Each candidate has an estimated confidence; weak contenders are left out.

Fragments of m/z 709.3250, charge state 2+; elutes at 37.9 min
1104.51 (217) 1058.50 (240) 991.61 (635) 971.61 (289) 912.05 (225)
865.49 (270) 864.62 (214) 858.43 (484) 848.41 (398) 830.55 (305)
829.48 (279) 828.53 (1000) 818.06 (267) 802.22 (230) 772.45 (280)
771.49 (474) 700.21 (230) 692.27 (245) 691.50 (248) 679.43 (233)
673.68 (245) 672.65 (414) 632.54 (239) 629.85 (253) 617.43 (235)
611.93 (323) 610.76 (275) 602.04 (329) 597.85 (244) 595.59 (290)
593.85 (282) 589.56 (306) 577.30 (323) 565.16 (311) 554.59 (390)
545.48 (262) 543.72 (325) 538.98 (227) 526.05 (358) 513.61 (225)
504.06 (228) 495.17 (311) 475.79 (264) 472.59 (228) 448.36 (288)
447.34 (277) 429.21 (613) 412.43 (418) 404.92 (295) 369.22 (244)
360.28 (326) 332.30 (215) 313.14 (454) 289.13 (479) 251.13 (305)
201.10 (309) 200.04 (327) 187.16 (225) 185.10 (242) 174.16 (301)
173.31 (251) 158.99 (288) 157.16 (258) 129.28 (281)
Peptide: (+42.01)-MDASLSPFDHQK
ID confidence: confident, 99%
PTMs: acetylation on the N-terminus; Formula: C61H92N16O21S; Calculated monoisotopic mass: 1416.6344 Da; Mass error: +0.8 ppm; Explained intensity: 24%; Cleavages seen: 7 of 11; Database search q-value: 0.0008; Neutral mass: 1416.635 Da; Order not shown by the fragments: P7-D9, H10-K12
Assignments:
1104.51 (217)[?] 1058.50 (240)[y9] 991.61 (635)[?] 971.61 (289)[y8] 912.05 (225)[?]
865.49 (270)[?] 864.62 (214)[?] 858.43 (484)[y7] 848.41 (398)[?] 830.55 (305)[?]
829.48 (279)[?] 828.53 (1000)[?] 818.06 (267)[?] 802.22 (230)[?] 772.45 (280)[y6 M+1]
771.49 (474)[y6] 700.21 (230)[precursor-18^2+] 692.27 (245)[?] 691.50 (248)[?] 679.43 (233)[?]
673.68 (245)[?] 672.65 (414)[?] 632.54 (239)[?] 629.85 (253)[?] 617.43 (235)[?]
611.93 (323)[?] 610.76 (275)[?] 602.04 (329)[?] 597.85 (244)[?] 595.59 (290)[?]
593.85 (282)[?] 589.56 (306)[?] 577.30 (323)[?] 565.16 (311)[?] 554.59 (390)[?]
545.48 (262)[?] 543.72 (325)[?] 538.98 (227)[?] 526.05 (358)[?] 513.61 (225)[?]
504.06 (228)[?] 495.17 (311)[?] 475.79 (264)[?] 472.59 (228)[?] 448.36 (288)[?]
447.34 (277)[b4] 429.21 (613)[b4-18] 412.43 (418)[y3] 404.92 (295)[?] 369.22 (244)[?]
360.28 (326)[b3] 332.30 (215)[a3] 313.14 (454)[?] 289.13 (479)[b2] 251.13 (305)[?]
201.10 (309)[?] 200.04 (327)[?] 187.16 (225)[?] 185.10 (242)[?] 174.16 (301)[b1]
173.31 (251)[?] 158.99 (288)[?] 157.16 (258)[?] 129.28 (281)[y1-18]

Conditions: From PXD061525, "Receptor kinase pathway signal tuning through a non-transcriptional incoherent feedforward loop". The sample is from Arabidopsis thaliana. The sample: treatment: CLE45 peptide; material: seedlings; dose: 20 nM; time: 2 h treatment; extract: anti-GFP immunoprecipitate, MAKR5 gel band 60-100 kDa. enzyme=trypsin. The mass spectrometer used for acquisition was Orbitrap Fusion. The fragment scans are low resolution (about ±0.5 m/z).